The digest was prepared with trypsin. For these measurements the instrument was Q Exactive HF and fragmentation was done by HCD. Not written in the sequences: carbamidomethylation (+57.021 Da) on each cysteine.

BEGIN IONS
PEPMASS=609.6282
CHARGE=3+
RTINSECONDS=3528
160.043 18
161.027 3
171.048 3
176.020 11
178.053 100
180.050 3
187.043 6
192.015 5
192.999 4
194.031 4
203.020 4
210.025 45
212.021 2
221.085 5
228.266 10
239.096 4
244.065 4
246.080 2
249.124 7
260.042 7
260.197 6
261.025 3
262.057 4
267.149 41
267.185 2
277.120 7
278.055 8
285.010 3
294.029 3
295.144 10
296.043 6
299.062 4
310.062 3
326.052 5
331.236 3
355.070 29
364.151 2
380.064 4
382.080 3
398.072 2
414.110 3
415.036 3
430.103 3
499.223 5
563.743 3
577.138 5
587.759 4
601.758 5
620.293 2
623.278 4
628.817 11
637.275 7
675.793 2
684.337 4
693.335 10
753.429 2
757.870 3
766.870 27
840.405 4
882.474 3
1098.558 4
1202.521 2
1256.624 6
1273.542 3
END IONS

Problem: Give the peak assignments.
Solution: y2 +IK (260.197), y3 +A (331.236), y6 +REH (753.429), y7 +E (882.474), y9 +SE (1098.558), y11 +SA (1256.624), y11++ (628.817), y12++ +E (693.335), y13++ +F (766.870), y14++ +F (840.405), b2 +FF (295.144), y11-NH3++ (620.293), y12-H2O++ (684.337), y13-H2O++ (757.870), a2 (267.149), FES internal (364.151)

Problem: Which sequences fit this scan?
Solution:
1) FFFESASEEREHAIK	very strong, 99%

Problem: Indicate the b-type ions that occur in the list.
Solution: b2.

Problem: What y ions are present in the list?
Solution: y2, y3, y6, y7, y9, y11, y12, y13 and y14.

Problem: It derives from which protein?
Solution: Ferritin (LOC112462125, A0A6J1QSC4, Temnothorax curvispinosus), residues 80 to 94 (shared; other genes: 1).